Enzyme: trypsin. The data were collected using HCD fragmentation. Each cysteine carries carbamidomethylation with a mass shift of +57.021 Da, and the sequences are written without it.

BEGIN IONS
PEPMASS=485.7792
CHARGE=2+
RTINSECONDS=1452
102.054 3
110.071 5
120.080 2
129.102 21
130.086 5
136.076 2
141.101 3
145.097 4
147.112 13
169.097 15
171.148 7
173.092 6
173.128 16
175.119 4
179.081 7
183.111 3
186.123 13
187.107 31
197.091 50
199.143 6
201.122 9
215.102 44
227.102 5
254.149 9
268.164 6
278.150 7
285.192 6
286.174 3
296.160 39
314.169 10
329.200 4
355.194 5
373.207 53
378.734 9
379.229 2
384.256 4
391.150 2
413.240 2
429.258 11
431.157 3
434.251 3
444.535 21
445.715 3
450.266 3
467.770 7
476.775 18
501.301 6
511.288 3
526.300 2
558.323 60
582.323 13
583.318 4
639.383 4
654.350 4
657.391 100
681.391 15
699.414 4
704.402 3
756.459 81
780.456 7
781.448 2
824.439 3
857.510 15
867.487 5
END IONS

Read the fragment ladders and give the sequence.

In neutral form, the 2+ precursor at m/z 485.7792 has a mass of 969.544 Da.

Stepping through the y ions from the C-terminus, beginning from water plus a proton (19.018):
y1 147.112: +128.094 = K
y3 373.207: +226.095 = possibly E + P (order not shown)
y4 501.301: +128.094 = K
y5 558.323: +57.022 = G
y6 657.391: +99.068 = V
y7 756.459: +99.068 = V
y8 857.510: +101.051 = T
What is left from the last y ion to MH+: 113.04 = A with the terminal +42.01

b series | from N-terminus | start H+ (1.007):
b2 215.102: +214.095 = possibly D + V (order not shown)
b3 314.169: +99.067 = V
b4 413.240: +99.071 = V

Sequence with mass gaps: (ac)-ATVVGK[226.095]K.

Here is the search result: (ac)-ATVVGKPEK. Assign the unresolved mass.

226.095 Da is PE, whose residues add up to 226.095.
Whole peptide: calculated 969.549 Da, measured 969.544.

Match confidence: 0.90
Peak labels: 102.05 -> imm(E), 129.10 -> y1-H2O, 130.09 -> y1-NH3, 147.11 -> y1, 171.15 -> internal-VV-CO, 173.13 -> internal-TV-CO, 183.11 -> internal-TV-H2O, 186.12 -> internal-GK, 187.11 -> a2, 197.09 -> b2-H2O, 199.14 -> internal-VV, 201.12 -> internal-TV, 215.10 -> b2, 227.10 -> internal-PE, 285.19 -> internal-VGK, 286.17 -> a3, 296.16 -> b3-H2O, 314.17 -> b3, 329.20 -> y6^2, 355.19 -> y3-H2O, 373.21 -> y3, 378.73 -> y7^2, 384.26 -> internal-VVGK, 413.24 -> b4, 429.26 -> y8^2, 476.78 -> parent-H2O^2, 501.30 -> y4, 558.32 -> y5, 639.38 -> y6-H2O, 657.39 -> y6, 756.46 -> y7, 857.51 -> y8